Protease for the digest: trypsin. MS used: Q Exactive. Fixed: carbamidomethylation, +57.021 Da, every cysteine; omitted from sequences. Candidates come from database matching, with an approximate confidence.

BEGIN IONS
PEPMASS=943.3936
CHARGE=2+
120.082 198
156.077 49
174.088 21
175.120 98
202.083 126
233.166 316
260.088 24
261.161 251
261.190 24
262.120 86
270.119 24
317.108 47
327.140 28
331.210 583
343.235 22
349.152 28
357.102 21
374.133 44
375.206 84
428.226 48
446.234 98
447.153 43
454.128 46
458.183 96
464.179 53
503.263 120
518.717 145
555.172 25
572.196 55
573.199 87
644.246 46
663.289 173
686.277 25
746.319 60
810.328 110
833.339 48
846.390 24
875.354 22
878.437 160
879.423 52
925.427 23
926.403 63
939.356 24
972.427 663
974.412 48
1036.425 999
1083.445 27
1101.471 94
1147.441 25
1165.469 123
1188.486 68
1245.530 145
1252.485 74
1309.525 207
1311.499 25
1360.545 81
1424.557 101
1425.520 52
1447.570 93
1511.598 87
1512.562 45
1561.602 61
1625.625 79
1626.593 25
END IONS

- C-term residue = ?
  Arginine, written R.

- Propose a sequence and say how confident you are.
  IFNSDGSEPEM(+15.99)CGN(+0.98)GVR (prob. 0.99)

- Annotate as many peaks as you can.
  1036.425,y9+
972.427,y9-CH4SO+
331.210,y3+
233.166,a2+
261.161,b2+
1309.525,y12+
120.082,Imm-F
663.289,y6+
518.717,y9++
1245.530,y12-CH4SO+
202.083,internal NS
1165.469,y10+
503.263,y5+
810.328,y7+
1424.557,y13+
175.120,y1+
446.234,y4+
1101.471,y10-CH4SO+
1511.598,y14+
262.120,internal FN
375.206,b3+
1360.545,y13-CH4SO+
1625.625,y15+
1252.485,y11+
464.179,internal FNSD
428.226,y4-H2O+
833.339,b8-NH3+
374.133,internal NSDG
349.152,internal FNS
1147.441,y10-H2O+
260.088,internal SDG
174.088,internal NS-CO

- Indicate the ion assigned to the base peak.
  It is y9+ at m/z 1036.425: the last 9 residues (PEMCGNGVR), charge 1+.

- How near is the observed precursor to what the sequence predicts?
  Taking 943.3882 as the calculated m/z, the error equals +5.7 ppm.

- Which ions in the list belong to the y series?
  y1, y3, y4, y5, y6, y7, y9, y10, y11, y12, y13, y14 and y15.

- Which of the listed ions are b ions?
  b2 and b3.